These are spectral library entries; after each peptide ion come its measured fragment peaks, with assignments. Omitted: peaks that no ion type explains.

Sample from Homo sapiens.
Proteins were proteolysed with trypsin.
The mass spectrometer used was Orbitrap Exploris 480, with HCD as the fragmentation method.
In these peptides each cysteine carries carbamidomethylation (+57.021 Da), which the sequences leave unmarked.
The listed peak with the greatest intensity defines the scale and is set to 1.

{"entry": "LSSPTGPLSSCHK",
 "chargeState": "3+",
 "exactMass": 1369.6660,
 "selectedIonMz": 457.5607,
 "msms": [[110.0705, 0.30, "immonium H"], [127.0859, 0.08, "int GP-CO"], [129.1020, 0.21, "y1-H2O"], [130.0858, 0.13, "y1-NH3"], [147.1124, 0.28, "y1"], [155.0814, 0.16, "int GP"], [157.0959, 0.20, "int SP-CO"], [171.1117, 0.32, "int PT-CO"], [173.1272, 0.45, "a2"], [183.1109, 0.25, "b2-H2O"], [185.0915, 0.18, "int SP"], [199.1073, 0.14, "int PT"], [201.1219, 0.32, "b2"], [270.1444, 0.16, "b3-H2O"], [361.8459, 0.11, "y10^3"], [414.7038, 0.14, "y7^2"], [443.2140, 0.20, "y8^2"], [484.7348, 0.08, "y9-H2O^2"], [485.2370, 0.08, "y9-H2O^2 M+1"], [493.7369, 0.16, "y9^2"], [531.2287, 0.23, "y4"], [533.2567, 0.15, "y10-H2O^2"], [542.2626, 1.00, "y10^2"], [585.7750, 0.28, "y11^2"], [618.2625, 0.59, "y5"], [629.2992, 0.09, "y12^2"], [731.3482, 0.18, "y6"], [828.4010, 0.34, "y7"], [885.4197, 0.63, "y8"], [986.4724, 0.42, "y9"]]}
How sure: high, 99%

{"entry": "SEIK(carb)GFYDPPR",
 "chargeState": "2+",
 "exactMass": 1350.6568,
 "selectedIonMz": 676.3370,
 "msms": [[120.0800, 0.19, "immonium F"], [136.0755, 0.10, "immonium Y"], [175.1178, 0.15, "y1"], [189.0865, 0.07, "a2"], [217.0807, 0.43, "b2"], [272.1713, 0.05, "y2"], [285.1903, 0.06, "int IK(carb)"], [330.1643, 0.12, "b3"], [351.2140, 0.04, "y3-H2O"], [369.2224, 1.00, "y3"], [484.2487, 0.08, "y4"], [501.2697, 0.05, "b4"], [647.3170, 0.11, "y5"], [794.3840, 0.09, "y6"], [850.4163, 0.08, "b7-H2O"], [851.3997, 0.77, "y7"], [1005.4673, 0.17, "y8-NH3"], [1022.5064, 0.12, "y8"], [1118.5752, 0.06, "y9-NH3"], [1135.5930, 0.05, "y9"]]}
How sure: fairly high, 90%

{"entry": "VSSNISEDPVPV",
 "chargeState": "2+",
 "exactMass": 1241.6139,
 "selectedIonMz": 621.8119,
 "msms": [[169.0968, 0.02, "b2-H2O"], [187.1076, 0.02, "b2"], [197.1286, 0.03, "y2-H2O"], [201.1237, 0.04, "int IS"], [215.1382, 1.00, "y2"], [217.0824, 0.03, "int SE"], [388.1844, 0.02, "b4"], [402.1977, 0.05, "int SSNI"], [429.1621, 0.02, "int SEDP"], [473.2708, 0.02, "a5"], [483.2502, 0.02, "b5-H2O"], [501.2636, 0.06, "b5"], [588.3041, 0.02, "b6"], [700.3144, 0.02, "b7-NH3"], [717.3376, 0.02, "b7"], [814.3661, 0.03, "b8-H2O"], [832.3583, 0.07, "b8"], [929.4183, 0.03, "b9"], [1011.4667, 0.02, "b10-NH3"], [1028.4860, 0.05, "b10"]]}
How sure: high, 99%